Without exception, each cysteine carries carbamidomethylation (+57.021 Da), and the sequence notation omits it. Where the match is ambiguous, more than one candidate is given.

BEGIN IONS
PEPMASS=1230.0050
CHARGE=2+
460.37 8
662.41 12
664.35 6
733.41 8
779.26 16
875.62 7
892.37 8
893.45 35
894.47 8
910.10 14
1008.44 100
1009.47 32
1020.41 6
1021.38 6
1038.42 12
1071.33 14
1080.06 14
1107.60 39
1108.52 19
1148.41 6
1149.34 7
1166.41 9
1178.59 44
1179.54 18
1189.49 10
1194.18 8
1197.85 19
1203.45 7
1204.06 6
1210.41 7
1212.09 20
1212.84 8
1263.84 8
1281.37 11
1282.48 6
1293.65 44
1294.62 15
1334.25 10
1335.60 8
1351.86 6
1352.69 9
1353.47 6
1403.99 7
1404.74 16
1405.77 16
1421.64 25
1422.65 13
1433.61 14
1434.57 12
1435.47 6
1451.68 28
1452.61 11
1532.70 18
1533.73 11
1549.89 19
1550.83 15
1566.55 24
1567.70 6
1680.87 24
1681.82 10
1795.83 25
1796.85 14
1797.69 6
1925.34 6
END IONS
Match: NADM[+15.9949]SEDMQQDAVDCATTALEK
How sure: 99%
Modified residues: oxidation on M4
Chemical formula: C95H155N27O43S3
Calculated mass: 2457.9934 Da
Precursor mass error: +0.8 ppm
Share of listed intensity explained: 81%
Bonds covered: 13 of 21
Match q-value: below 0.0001
Precursor neutral mass: 2457.995 Da
Peak annotations: 1008.44 -> y9; 1293.65 -> y12; 1178.59 -> y11; 1107.60 -> y10; 893.45 -> y8; 1009.47 -> y9 M+1; 1451.68 -> b13; 1795.83 -> y16; 1421.64 -> y13; 1566.55 -> b14; 1680.87 -> y15; 1108.52 -> y10 M+1; 1549.89 -> y14; 1532.70 -> y14-17; 1179.54 -> y11 M+1; 779.26 -> b7; 1404.74 -> y13-17; 1405.77 -> y13-17 M+1; 1294.62 -> y12 M+1; 1550.83 -> y14 M+1; 1433.61 -> b13-18; 1080.06 -> y19^2+; 1796.85 -> y16 M+1; 1422.65 -> y13 M+1; 662.41 -> y6; 1038.42 -> b9; 1281.37 -> b11; 1452.61 -> b13 M+1; 1533.73 -> y14-17 M+1; 1681.82 -> y15 M+1; 1166.41 -> b10; 892.37 -> b8-18; 733.41 -> y7; 460.37 -> y4; 894.47 -> y8 M+1; 1335.60 -> b12-17; 1149.34 -> b10-17; 1021.38 -> b9-17; 1282.48 -> b11 M+1; 664.35 -> b6; 1148.41 -> b10-18; 1797.69 -> b16; 1020.41 -> b9-18; 1567.70 -> b14 M+1

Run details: The origin of the sample is Magallana gigas. Experimental condition: material: gill mitochondria; extract: phosphoprotein-enriched mitochondrial proteins. The digestion used trypsin. Fragment masses are of low resolution, good to about 0.5 m/z.